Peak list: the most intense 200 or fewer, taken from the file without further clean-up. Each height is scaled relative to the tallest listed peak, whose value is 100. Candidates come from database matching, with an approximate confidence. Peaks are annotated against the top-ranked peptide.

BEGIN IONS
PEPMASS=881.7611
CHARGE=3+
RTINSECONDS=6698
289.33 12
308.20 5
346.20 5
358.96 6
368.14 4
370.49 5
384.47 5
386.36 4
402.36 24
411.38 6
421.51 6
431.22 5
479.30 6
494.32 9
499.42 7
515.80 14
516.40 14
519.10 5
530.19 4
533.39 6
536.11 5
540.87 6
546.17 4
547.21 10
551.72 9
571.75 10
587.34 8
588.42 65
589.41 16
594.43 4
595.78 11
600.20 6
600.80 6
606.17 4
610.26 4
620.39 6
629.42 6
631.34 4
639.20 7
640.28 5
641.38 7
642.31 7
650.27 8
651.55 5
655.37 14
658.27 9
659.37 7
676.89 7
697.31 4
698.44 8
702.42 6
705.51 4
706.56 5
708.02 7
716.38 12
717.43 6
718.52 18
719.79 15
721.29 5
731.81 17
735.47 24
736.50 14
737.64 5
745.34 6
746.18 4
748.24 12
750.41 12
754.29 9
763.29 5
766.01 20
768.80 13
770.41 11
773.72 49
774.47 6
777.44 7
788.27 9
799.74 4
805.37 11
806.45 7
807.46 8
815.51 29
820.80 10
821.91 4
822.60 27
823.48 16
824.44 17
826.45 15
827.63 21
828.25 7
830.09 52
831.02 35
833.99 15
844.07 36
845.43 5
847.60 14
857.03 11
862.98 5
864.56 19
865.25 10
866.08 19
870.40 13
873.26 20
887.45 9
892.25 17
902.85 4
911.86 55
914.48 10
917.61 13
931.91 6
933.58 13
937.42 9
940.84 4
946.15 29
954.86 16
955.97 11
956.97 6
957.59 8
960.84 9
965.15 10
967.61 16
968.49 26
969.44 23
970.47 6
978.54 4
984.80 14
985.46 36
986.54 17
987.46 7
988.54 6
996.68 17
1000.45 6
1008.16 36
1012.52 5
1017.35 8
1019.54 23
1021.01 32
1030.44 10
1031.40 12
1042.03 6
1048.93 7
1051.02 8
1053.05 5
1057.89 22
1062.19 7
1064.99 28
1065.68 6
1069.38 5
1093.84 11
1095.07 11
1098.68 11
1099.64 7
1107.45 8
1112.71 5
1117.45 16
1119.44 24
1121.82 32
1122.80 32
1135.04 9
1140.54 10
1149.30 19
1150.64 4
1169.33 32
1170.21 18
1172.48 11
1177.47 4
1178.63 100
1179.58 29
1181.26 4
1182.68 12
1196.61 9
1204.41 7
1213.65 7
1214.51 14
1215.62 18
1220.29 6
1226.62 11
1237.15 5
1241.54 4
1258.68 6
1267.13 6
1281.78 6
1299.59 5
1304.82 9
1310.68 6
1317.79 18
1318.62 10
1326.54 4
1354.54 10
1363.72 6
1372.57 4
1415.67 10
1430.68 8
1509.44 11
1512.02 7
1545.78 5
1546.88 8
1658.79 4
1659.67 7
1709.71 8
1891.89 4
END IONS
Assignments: 289.33 y2 +NR, 588.42 y4 +WL, 735.47 y5 +F, 822.60 y6 +S, 985.46 y7 +Y, 1098.68 y8 +I, 1213.65 y9 +D, 807.46 y13^2, 1057.89 y18^2, 1172.48 y20^2 +TQ, 658.27 b7, 1030.44 b11, 1117.45 b12 +S, 1317.79 b14 +SL, 1430.68 b15 +L, 1545.78 b16 +D, 773.72 b16^2, 1658.79 b17 +I, 830.09 b17^2, 911.86 b18^2 +Y, 967.61 y7-18, 641.38 b7-17, 826.45 b9-18, 1012.52 b11-18, 946.15 b19-18^2, 1169.33 b22-18^2, 402.36 y3 or b5, 1121.82 y19^2 or b21^2, 589.41 y4 iso1, 736.50 y5 iso1, 823.48 y6 iso1, 986.54 y7 iso1, 1318.62 b14 iso1
Likeliest peptide: ATGATQQDAN(+0.98)ASSLLDIYSFWLNR
Conf.: 0.90
Other candidates: none in contention
Mods: deamidation on N10
Formula: C116H175N31O40
Monoisotopic mass: 2642.2613 Da
Share of listed intensity explained: 28%
Cleavages seen: 13 of 23
Protein match: Isoform 3 of Nucleolar and coiled-body phosphoprotein 1 (NOLC1, Q14978-3)
Observed mass: 2642.261 Da
Order taken from the database: A1-A4, T5-Q6, D8-A11, S13-L14, W21-L22, N23-R24

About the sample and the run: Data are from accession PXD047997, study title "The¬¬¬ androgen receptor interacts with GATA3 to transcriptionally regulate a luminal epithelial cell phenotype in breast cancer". The sample material stems from Homo sapiens. Recorded for this sample: material: breast cancer cell line chromatin; extract: chromatin immunoprecipitation (RIME). Enzymatic digestion was performed using trypsin. Mass spectrometer: LTQ Orbitrap Velos. Fragmentation method: CID. Fragments were measured at unit resolution, so match them within 0.5 m/z.